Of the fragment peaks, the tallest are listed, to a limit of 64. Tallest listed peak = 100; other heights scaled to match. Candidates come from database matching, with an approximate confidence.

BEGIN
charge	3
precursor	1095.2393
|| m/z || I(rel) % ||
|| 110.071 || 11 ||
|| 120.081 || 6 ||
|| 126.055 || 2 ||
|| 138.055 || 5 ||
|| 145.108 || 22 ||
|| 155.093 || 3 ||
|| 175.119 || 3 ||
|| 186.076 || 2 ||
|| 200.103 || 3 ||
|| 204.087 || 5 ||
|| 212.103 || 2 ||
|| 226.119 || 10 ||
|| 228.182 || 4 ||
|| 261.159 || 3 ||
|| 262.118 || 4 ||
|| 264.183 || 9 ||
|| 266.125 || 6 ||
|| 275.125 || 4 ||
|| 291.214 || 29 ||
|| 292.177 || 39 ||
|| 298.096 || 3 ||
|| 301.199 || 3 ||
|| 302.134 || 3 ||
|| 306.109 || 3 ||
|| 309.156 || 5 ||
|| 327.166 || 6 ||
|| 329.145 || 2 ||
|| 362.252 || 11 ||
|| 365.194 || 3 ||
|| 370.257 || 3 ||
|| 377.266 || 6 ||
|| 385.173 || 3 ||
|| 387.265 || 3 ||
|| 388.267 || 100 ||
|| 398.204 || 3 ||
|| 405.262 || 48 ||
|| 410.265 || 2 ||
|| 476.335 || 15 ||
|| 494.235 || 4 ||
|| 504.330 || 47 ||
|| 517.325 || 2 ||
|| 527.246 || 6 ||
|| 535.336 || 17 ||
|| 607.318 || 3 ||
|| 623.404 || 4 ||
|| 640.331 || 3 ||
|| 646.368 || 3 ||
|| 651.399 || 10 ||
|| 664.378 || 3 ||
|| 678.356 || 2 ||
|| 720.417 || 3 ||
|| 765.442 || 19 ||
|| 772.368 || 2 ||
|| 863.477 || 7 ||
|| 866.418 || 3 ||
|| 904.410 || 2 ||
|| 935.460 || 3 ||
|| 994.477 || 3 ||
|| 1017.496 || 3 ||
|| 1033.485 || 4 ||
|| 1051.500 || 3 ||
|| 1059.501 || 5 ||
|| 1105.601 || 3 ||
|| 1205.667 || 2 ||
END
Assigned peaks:
291.214 y1 +K[iTRAQ4plex]
388.267 y2 +P
535.336 y3 +F
664.378 y4 +E
863.477 y6 +AQ
1105.601 y8 +EI
292.177 b1 +[iTRAQ4plex]-F
405.262 b2 +L
504.330 b3 +V
651.399 b4 +F
765.442 b5 +N
370.257 y2-H2O
517.325 y3-H2O
646.368 y4-H2O
264.183 a1
377.266 a2
476.335 a3
623.404 a4
200.103 AQ internal
212.103 NP internal
226.119 PQ internal
262.118 FN internal
266.125 HQ internal
275.125 HH internal
298.096 C[Carbamidomethyl]H internal
302.134 TAE internal
309.156 PQT-H2O internal
327.166 PQT internal
329.145 AQE internal
365.194 HQV internal
398.204 PQTA internal
494.235 HQVE internal
527.246 PQTAE internal
640.331 PQTAEL internal
110.071 immonium H
120.081 immonium F
145.108 cleaved tag
Top hit: [iTRAQ4plex]-FLVFNPQTAELLC[Carbamidomethyl]HHQVEIAQEFPK[iTRAQ4plex] (90%)
Modified residues: an iTRAQ 4-plex tag on the N-terminus, carbamidomethylation on C13 and an iTRAQ 4-plex tag on K25 | Error: -4.3 ppm | Intensity explained: 84% | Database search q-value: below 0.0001 | Protein match: glycerol kinase (Gykl1, Q8C635) | Residues: 25-49

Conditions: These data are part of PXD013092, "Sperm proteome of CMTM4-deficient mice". Sample origin: Mus musculus. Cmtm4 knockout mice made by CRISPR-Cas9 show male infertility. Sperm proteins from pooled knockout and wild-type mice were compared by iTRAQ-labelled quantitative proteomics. Sample details: material: sperm; itraq mix: Cmtm4 knockout and wild type. The peptides come from proteins digested with trypsin. Instrument | Q Exactive.